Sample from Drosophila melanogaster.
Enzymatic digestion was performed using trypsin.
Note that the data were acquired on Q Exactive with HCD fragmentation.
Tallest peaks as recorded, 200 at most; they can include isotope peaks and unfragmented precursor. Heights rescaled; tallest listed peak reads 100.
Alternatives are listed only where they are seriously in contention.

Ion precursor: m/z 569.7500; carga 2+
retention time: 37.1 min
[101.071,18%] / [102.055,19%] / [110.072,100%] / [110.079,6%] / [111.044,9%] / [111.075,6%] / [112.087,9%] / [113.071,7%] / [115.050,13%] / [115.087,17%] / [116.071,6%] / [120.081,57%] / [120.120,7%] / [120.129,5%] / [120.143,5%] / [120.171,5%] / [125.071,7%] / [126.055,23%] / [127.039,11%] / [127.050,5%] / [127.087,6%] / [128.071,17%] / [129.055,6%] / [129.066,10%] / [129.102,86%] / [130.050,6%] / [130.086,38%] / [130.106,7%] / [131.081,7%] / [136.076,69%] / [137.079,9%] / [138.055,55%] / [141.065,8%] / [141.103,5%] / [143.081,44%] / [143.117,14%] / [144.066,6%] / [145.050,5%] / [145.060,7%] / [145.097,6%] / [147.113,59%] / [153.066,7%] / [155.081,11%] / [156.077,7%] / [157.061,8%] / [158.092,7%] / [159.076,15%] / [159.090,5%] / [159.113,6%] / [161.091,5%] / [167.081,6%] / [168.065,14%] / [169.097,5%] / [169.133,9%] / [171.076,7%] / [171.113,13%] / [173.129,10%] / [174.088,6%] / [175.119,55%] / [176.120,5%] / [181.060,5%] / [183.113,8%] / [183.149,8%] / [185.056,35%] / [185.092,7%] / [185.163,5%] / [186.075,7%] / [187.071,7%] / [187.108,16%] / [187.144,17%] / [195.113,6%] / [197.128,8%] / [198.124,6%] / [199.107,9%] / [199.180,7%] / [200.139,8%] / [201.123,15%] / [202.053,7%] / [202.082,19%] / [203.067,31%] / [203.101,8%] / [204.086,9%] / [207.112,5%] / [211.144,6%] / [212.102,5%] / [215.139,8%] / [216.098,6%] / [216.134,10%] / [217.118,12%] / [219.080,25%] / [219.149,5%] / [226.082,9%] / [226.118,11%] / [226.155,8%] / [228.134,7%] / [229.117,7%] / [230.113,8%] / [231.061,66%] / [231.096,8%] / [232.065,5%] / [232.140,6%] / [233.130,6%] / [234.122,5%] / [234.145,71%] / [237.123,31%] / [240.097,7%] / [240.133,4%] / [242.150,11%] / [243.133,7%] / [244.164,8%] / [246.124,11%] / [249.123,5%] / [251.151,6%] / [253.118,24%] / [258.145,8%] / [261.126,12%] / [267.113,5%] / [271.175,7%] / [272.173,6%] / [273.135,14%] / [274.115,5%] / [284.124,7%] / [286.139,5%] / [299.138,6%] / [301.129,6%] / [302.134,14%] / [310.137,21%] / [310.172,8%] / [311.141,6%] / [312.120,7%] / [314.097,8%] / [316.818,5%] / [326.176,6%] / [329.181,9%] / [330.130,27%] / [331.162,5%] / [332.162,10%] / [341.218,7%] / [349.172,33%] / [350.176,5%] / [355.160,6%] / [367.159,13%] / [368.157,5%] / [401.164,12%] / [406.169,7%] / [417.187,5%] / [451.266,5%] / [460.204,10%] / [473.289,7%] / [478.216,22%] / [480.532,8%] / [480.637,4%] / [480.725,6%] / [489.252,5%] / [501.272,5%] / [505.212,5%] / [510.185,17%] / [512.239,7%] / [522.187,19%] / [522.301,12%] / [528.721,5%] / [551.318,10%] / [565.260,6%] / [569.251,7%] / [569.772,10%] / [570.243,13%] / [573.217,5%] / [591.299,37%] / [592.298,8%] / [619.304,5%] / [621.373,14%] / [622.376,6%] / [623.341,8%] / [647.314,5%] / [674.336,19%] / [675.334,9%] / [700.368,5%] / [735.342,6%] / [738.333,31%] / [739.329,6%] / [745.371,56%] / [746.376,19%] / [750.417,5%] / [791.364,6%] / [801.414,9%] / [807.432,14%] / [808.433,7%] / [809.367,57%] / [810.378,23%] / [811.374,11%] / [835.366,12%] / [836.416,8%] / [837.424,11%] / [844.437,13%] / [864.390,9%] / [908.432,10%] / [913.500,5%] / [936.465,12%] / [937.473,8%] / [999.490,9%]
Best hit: DDVAM[+15.9949]LEDSK
P(correct): 99%
PTMs: oxidation on M5 | Molecular formula: C45H75N11O21S | Share of listed intensity explained: 32% | Protein: DNA repair protein XRCC1 (XRCC1, Q9UB07)
Assigned peaks: 102.055 -> immonium E, 129.102 -> y1-H2O, 130.086 -> y1-NH3, 130.106 -> y1-H2O iso1, 147.113 -> y1, 203.067 -> a2, 216.134 -> y2-H2O, 217.118 -> y2-NH3, 231.061 -> b2, 232.065 -> b2 iso1, 234.145 -> y2, 286.139 -> internal DVA, 302.134 -> a3, 312.120 -> b3-H2O, 330.130 -> b3, 331.162 -> y3-H2O, 332.162 -> internal AM[+15.9949]L, 349.172 -> y3, 350.176 -> y3 iso1, 401.164 -> b4, 460.204 -> y4-H2O, 478.216 -> y4, 512.239 -> y9++, 591.299 -> y5, 592.298 -> y5 iso1, 674.336 -> y6-CH4SO, 675.334 -> y6-CH4SO iso1, 738.333 -> y6, 739.329 -> y6 iso1, 745.371 -> y7-CH4SO, 746.376 -> y7-CH4SO iso1, 791.364 -> y7-H2O, 809.367 -> y7, 844.437 -> y8-CH4SO, 908.432 -> y8